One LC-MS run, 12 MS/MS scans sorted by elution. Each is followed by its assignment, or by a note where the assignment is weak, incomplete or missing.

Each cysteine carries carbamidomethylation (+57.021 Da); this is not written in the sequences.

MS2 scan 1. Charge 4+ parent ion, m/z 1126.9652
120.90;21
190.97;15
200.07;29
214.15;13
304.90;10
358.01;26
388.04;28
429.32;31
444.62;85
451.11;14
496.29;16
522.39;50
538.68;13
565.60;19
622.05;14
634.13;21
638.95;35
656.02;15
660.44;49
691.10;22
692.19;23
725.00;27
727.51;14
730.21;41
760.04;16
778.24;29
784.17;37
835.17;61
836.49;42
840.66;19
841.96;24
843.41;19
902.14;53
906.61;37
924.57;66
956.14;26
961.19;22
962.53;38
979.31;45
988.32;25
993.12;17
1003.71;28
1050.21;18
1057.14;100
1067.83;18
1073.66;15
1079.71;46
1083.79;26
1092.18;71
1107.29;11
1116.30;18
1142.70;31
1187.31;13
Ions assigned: no ion series assigned
Rank 1: unassigned
Observed mass: 4503.832 Da

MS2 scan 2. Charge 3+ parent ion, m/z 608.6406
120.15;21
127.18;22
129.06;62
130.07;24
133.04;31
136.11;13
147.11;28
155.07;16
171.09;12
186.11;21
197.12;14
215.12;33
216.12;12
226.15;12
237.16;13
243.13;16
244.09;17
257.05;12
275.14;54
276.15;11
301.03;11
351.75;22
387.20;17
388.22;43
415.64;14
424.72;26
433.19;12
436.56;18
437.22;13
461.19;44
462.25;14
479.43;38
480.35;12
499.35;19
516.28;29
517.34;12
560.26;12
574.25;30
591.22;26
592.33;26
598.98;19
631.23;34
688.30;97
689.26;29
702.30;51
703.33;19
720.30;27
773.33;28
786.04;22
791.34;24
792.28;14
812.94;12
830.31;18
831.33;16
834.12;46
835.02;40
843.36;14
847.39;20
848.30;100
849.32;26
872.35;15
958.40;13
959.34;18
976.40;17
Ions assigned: y_1 +K = 147.11; y_15^2 = 848.30; b_2 +EN = 244.09; b_13^3 = 479.43; y_1-H2O = 129.06; y_4-H2O = 499.35; b_2-H2O = 226.15
Rank 1: ENSETKSTMEVAKLEK 35% / another sequence or form 65%
Observed mass: 1822.900 Da

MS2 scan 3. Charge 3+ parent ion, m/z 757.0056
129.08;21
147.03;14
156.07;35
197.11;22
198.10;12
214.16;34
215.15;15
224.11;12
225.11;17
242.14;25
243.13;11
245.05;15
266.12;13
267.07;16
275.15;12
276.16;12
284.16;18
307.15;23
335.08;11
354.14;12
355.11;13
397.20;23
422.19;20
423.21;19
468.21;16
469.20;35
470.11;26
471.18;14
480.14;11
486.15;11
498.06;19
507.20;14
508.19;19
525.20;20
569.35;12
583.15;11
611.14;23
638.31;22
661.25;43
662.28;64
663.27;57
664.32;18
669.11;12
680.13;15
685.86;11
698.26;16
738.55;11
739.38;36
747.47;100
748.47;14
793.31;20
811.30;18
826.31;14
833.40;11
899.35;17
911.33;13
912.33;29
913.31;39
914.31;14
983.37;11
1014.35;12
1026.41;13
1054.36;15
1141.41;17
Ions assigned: no ion series assigned
Rank 1: unknown
Observed mass: 2267.995 Da

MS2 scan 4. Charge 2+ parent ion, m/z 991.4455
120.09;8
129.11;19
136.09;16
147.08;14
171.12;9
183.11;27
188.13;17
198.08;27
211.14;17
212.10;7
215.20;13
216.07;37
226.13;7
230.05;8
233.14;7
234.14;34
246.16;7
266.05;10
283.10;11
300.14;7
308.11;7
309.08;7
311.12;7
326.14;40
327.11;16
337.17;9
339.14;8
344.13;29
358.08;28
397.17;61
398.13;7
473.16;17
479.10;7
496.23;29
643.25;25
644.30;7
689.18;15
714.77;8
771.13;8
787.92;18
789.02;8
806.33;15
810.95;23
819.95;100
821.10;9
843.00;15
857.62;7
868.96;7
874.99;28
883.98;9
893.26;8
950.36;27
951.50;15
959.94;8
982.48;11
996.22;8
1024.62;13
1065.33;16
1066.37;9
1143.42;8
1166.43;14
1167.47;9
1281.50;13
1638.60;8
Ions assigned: no ion series assigned
Rank 1: none found
Observed mass: 1980.876 Da

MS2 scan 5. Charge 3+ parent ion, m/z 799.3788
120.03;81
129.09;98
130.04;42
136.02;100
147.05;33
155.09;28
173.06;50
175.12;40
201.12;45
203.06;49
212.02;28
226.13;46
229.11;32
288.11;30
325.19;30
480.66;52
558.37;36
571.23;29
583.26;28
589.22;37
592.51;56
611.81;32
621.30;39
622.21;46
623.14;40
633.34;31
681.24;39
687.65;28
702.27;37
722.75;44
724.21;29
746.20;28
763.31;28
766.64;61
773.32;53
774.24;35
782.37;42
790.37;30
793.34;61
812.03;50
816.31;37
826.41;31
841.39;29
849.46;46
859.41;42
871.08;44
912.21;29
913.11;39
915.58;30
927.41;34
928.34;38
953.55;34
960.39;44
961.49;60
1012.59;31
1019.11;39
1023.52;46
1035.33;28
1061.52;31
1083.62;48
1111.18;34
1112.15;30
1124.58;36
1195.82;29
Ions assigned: no ion series assigned
Rank 1: no confident match
Observed mass: 2395.115 Da

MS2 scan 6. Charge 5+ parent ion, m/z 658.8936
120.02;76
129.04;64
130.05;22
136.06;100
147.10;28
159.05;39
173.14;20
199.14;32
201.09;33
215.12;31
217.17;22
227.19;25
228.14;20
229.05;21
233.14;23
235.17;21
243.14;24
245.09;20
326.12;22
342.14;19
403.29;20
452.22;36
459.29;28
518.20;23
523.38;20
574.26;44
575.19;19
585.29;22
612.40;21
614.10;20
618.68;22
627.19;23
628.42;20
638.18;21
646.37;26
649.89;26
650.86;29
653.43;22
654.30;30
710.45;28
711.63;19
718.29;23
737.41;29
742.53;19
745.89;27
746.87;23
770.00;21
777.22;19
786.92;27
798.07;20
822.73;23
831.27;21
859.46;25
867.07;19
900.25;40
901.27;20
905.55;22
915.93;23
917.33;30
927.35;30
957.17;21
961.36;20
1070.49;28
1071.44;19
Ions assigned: no ion series assigned
Rank 1: no confident match
Observed mass: 3289.432 Da

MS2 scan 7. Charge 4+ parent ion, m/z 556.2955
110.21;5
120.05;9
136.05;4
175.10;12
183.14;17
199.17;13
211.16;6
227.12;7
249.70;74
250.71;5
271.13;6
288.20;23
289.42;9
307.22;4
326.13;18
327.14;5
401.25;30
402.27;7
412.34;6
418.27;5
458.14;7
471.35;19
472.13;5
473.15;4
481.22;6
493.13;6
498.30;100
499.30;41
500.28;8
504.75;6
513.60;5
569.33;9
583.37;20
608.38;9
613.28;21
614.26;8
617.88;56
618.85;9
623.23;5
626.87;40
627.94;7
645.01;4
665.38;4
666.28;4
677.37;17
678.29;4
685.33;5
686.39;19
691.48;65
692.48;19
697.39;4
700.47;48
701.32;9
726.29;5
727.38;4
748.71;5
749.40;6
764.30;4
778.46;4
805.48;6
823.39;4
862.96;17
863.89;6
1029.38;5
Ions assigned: no ion series assigned
Rank 1: none found
Observed mass: 2221.153 Da

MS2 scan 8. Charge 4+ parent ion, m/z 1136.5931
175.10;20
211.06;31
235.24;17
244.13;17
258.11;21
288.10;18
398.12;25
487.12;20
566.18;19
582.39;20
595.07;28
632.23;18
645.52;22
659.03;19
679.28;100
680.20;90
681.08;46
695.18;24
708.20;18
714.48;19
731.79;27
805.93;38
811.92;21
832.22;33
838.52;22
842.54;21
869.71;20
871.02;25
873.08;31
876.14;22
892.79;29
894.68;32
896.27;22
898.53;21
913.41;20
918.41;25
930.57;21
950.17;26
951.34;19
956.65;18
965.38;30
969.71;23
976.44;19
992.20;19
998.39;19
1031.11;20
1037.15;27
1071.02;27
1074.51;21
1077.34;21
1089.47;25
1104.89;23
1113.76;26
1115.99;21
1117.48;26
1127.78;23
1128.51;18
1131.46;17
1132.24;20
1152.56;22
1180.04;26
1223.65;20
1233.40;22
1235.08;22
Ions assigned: no ion series assigned
Rank 1: no confident match
Observed mass: 4542.343 Da

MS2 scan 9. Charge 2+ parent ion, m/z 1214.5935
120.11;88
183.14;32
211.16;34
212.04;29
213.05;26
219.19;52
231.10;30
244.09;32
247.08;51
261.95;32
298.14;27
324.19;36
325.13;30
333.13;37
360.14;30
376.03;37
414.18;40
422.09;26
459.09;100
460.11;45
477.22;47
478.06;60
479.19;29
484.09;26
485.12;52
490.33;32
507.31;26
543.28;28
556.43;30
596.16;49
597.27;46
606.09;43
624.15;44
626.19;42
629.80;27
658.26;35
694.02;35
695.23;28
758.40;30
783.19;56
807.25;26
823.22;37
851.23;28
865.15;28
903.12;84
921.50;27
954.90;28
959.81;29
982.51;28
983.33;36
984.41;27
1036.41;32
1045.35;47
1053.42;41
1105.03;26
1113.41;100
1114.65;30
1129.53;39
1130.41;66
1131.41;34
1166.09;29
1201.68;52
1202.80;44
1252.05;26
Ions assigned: no ion series assigned
Rank 1: unassigned
Observed mass: 2427.172 Da

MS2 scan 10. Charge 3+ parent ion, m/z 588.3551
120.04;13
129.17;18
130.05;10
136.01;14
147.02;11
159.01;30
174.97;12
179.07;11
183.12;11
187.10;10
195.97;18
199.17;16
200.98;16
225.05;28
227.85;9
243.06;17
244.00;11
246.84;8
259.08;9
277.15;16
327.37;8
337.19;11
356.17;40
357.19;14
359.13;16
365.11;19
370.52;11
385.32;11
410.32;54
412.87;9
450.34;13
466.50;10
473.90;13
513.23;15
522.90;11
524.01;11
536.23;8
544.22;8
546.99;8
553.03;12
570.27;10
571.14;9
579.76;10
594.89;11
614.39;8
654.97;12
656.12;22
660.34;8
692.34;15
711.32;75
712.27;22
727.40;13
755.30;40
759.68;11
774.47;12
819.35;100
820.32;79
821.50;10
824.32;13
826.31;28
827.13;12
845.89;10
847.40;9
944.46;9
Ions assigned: no ion series assigned
Rank 1: not identified
Observed mass: 1762.043 Da

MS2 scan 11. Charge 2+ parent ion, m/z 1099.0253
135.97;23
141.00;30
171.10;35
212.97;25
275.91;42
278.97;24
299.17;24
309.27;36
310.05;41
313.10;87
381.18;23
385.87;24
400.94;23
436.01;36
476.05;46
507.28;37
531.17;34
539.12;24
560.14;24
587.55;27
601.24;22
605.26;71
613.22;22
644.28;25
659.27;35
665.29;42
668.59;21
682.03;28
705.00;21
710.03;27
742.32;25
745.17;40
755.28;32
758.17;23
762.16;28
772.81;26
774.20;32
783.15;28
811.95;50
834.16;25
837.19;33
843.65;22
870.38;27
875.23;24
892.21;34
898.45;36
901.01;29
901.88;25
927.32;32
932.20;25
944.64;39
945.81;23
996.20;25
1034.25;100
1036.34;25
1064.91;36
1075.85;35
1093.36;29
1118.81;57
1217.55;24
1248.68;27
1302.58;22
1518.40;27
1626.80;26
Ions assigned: no ion series assigned
Rank 1: no reliable match
Observed mass: 2196.036 Da

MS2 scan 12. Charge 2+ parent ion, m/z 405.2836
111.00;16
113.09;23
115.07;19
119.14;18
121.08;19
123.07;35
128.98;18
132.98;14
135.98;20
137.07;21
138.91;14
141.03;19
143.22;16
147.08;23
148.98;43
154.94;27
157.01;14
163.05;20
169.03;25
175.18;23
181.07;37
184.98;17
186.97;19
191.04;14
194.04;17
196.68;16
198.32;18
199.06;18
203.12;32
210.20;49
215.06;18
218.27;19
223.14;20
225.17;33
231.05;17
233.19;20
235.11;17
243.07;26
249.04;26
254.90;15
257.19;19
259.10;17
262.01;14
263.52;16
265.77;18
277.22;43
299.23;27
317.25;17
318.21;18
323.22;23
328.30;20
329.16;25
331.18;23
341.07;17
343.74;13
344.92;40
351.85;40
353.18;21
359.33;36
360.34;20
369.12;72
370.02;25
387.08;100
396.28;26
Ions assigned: no ion series assigned
Rank 1: no reliable match
Observed mass: 808.553 Da

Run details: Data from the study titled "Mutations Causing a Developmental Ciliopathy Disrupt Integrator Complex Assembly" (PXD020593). Species in the dataset: Drosophila melanogaster and Homo sapiens. The study identifies INTS13 germline variants in families with an oral-facial-digital ciliopathy and tests how they affect Integrator complex assembly. These runs are affinity pull-downs from nuclear extracts of S2 cells expressing tagged wild-type INTS13, the two patient-derived INTS13 variants, or INTS15, compared with control pull-downs, to identify co-purifying Integrator subunits. Sample details: strain: S2. The peptides come from proteins digested with trypsin. The measurements were made on Orbitrap Fusion. Expect fragment mass errors of up to 0.5 m/z.